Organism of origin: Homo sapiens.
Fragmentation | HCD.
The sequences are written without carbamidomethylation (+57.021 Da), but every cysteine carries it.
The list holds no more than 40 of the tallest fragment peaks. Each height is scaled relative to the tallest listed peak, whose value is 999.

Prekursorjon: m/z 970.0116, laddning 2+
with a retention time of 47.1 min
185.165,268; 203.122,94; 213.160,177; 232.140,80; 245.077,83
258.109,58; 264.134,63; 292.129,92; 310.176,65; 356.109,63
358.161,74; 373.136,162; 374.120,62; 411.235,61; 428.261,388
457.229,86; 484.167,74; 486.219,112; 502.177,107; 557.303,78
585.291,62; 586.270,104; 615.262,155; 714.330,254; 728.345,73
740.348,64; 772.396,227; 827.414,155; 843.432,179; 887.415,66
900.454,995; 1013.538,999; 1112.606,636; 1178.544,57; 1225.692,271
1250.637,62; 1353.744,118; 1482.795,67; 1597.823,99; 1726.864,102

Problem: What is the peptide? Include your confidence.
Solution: VIEDEQLVLGASQEPVGR
Certainty: 0.99

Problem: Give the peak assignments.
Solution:
- a2, 185.165
- b2, 213.160
- y2, 232.140
- internal ED, 245.077
- internal EQ, 258.109
- internal EDE-H2O, 356.109
- internal IED, 358.161
- internal DEQ, 373.136
- internal EDE, 374.120
- y4-NH3, 411.235
- y4, 428.261
- b4, 457.229
- internal DEQL, 486.219
- internal EDEQ, 502.177
- y5, 557.303
- b5, 586.270
- b6, 714.330
- y7, 772.396
- b7, 827.414
- y8, 843.432
- y9, 900.454
- y10, 1013.538
- y11, 1112.606
- y12, 1225.692
- y13, 1353.744
- y14, 1482.795
- y15, 1597.823
- y16, 1726.864

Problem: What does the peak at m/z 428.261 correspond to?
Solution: The m/z 428.261 peak is y4, meaning the last 4 residues (PVGR), charge 1+.

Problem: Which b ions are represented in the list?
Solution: b2, b4, b5, b6 and b7.

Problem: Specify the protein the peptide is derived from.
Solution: Twinfilin-2 (TWF2, Q6IBS0), residues 31 to 48.

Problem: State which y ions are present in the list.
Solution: y2, y4, y5, y7, y8, y9, y10, y11, y12, y13, y14, y15 and y16.